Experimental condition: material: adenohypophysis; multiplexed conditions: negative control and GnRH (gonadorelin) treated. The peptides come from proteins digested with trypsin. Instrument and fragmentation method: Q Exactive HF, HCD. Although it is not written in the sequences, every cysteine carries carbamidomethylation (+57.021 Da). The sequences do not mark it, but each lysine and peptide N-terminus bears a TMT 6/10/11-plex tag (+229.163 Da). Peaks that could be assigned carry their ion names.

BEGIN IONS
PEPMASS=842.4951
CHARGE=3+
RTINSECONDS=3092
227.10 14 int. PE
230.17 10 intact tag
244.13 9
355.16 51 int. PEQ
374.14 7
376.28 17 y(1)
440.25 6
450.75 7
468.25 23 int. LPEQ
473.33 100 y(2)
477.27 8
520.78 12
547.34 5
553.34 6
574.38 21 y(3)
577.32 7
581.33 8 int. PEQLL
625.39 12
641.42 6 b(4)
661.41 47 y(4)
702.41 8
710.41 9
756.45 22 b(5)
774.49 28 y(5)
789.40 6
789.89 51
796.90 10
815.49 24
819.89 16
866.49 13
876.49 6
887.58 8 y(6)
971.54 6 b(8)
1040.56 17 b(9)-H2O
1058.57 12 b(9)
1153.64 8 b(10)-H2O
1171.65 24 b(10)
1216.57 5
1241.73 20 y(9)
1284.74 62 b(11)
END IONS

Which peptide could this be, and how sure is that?
LGLQDGSASLLPEQLLSTPK (prob. 0.99)

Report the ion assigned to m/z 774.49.
The identity of the m/z 774.49 peak is y(5): the last 5 residues (LSTPK), charge 1+.

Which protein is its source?
RAB6-interacting golgin (Gorab, B1H222), residues 51 to 70.

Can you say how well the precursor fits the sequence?
Calculated m/z 842.4912 implies an error of +4.6 ppm.